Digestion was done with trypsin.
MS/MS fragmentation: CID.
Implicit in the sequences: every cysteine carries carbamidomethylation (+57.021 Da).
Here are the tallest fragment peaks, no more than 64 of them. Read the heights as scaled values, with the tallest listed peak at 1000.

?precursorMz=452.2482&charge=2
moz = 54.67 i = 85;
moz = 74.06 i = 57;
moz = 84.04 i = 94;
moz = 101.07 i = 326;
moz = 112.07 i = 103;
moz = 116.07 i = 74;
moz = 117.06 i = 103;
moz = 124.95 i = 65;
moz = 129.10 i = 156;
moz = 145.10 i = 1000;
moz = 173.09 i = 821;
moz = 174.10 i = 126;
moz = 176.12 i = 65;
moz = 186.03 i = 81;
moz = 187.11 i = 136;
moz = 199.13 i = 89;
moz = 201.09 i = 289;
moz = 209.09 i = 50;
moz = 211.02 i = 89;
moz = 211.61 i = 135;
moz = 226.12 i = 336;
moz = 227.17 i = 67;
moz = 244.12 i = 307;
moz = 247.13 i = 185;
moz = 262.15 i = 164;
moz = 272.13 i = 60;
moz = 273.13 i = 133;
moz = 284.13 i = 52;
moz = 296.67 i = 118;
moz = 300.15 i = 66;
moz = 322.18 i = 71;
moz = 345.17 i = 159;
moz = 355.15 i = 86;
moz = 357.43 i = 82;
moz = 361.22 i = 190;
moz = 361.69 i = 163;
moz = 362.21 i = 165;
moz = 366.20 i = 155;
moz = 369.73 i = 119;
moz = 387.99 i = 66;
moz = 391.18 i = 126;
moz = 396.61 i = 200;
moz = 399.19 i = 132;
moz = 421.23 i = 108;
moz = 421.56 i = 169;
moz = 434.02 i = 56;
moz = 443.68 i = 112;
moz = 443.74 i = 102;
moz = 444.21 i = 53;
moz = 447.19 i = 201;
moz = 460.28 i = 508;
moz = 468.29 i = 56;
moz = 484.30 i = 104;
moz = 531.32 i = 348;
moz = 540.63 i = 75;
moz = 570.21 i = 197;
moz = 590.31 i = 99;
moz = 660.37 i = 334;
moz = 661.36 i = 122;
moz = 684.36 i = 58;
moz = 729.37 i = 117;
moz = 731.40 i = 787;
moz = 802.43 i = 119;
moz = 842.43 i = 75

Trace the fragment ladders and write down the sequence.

The neutral mass calculated from the precursor m/z 452.2482 and charge 2+ is 902.482 Da.

In the y series, reading runs from the C-terminus and begins at water plus a proton (19.018):
y2 262.15: +243.13 = maybe D + K, or R + S; order not shown
y3 361.22: +99.07 = V
y4 460.28: +99.06 = V
y5 531.32: +71.04 = A
y6 660.37: +129.05 = E
y7 731.40: +71.03 = A
y8 802.43: +71.03 = A
From the final y ion to the whole peptide (MH+): 101.06 = T

The b series goes from the N-terminus, and its starting value is a proton (1.007):
b2 173.09: +172.08 = maybe A + T; order not shown
b3 244.12: +71.03 = A
b5 444.21: +200.09 = maybe A + E; order not shown
b 729.37: +285.16 = maybe E + R, or V + W; order not shown
The whole peptide (MH+ - H2O) lies 156.11 above the last b ion, matching R

The complement of y 262.15 lies 87.02 from b 729.37: S

The matching peptide is TAAEAVVSR; 902.482 Da is its calculated mass.

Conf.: very high, 99%
Identified fragments: y2 = 262.15, y3 = 361.22, y4 = 460.28, y5 = 531.32, y6 = 660.37, y7 = 731.40, y8 = 802.43, b2 = 173.09, b3 = 244.12, b5 = 444.21, b8 = 729.37, b3-H2O = 226.12, a2 = 145.10, int(VS) = 187.11, int(AE) = 201.09, int(EAV) = 300.15, immonium E-H2O = 84.04